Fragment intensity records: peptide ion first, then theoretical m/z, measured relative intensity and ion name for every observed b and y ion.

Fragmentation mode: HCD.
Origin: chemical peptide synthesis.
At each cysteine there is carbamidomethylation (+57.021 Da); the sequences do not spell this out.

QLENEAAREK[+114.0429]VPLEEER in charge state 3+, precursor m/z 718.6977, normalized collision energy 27
(175.119) 8 [y1]
(242.150) 12 [b2]
(304.162) 9 [y2]
(371.193) 3 [b3]
(386.695) 29 [y6++]
(433.204) 5 [y3]
(562.247) 8 [y4]
(614.278) 10 [b5]
(642.321) 4 [b10++]
(675.331) 11 [y5]
(691.855) 4 [b11++]
(699.870) 13 [y10++]
(735.389) 20 [y11++]
(770.908) 39 [y12++]
(772.384) 100 [y6]
(835.429) 19 [y13++]
(871.452) 9 [y7]
(892.450) 44 [y14++]
(956.972) 77 [y15++]
(1013.514) 16 [y16++]
(1113.590) 3 [y8]

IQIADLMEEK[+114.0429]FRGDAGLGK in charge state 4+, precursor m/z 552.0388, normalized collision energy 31
(147.113) 7 [y1]
(204.134) 10 [y2]
(242.150) 38 [b2]
(317.218) 2 [y3]
(355.234) 6 [b3]
(374.240) 3 [y4]
(387.217) 2 [y8++]
(426.271) 2 [b4]
(445.277) 14 [y5]
(460.751) 10 [y9++]
(474.244) 2 [y12+++]
(517.924) 9 [y13+++]
(541.298) 19 [b5]
(555.619) 3 [y14+++]
(581.820) 13 [y10++]
(593.961) 3 [y15+++]
(617.325) 5 [y7]
(617.640) 6 [y16+++]
(646.341) 41 [y11++]
(654.382) 13 [b6]
(655.335) 8 [y17+++]
(687.014) 2 [b18+++]
(710.863) 100 [y12++]
(776.383) 60 [y13++]
(785.423) 1 [b7]
(832.925) 18 [y14++]
(890.438) 31 [y15++]
(920.495) 2 [y9]
(925.957) 32 [y16++]

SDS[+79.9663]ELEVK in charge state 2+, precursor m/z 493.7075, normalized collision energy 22
(147.113) 59 [y1]
(203.066) 90 [b2]
(246.181) 81 [y2]
(370.065) 10 [b3]
(375.224) 39 [y3]
(450.192) 18 [y7++]
(488.308) 47 [y4]
(499.107) 10 [b4]
(612.191) 8 [b5]
(617.350) 29 [y5]
(741.234) 16 [b6]
(784.349) 100 [y6]
(840.302) 6 [b7]
(899.376) 15 [y7]

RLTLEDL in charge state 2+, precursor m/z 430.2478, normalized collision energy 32
(132.102) 52 [y1]
(247.129) 32 [y2]
(270.192) 5 [b2]
(371.240) 25 [b3]
(484.324) 44 [b4]
(613.367) 66 [b5]
(728.394) 100 [b6]

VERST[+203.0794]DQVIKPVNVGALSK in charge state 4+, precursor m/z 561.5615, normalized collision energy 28
(147.113) 20 [y1]
(229.118) 4 [b2]
(234.145) 27 [y2]
(347.229) 12 [y3]
(418.266) 3 [y4]
(442.764) 14 [y9++]
(475.287) 17 [y5]
(486.260) 3 [b11+++]
(506.811) 25 [y10++]
(557.297) 3 [b13+++]
(563.353) 4 [y11++]
(574.356) 3 [y6]
(612.887) 6 [y12++]
(672.376) 3 [y17+++]
(676.917) 22 [y13++]
(715.390) 3 [y18+++]
(787.467) 3 [y8]
(884.520) 100 [y9]
(886.494) 25 [y15++]
(1012.615) 17 [y10]
(1125.699) 6 [y11]

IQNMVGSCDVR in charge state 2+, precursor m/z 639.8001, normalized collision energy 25
(175.119) 5 [y1]
(242.150) 49 [b2]
(274.187) 14 [y2]
(356.193) 28 [b3]
(389.214) 2 [y3]
(487.233) 15 [b4]
(519.229) 2 [y9++]
(549.245) 5 [y4]
(583.258) 10 [y10++]
(586.302) 8 [b5]
(636.277) 9 [y5]
(693.298) 81 [y6]
(792.367) 51 [y7]
(923.407) 19 [y8]
(1005.413) 2 [b9]
(1037.450) 100 [y9]
(1165.509) 2 [y10]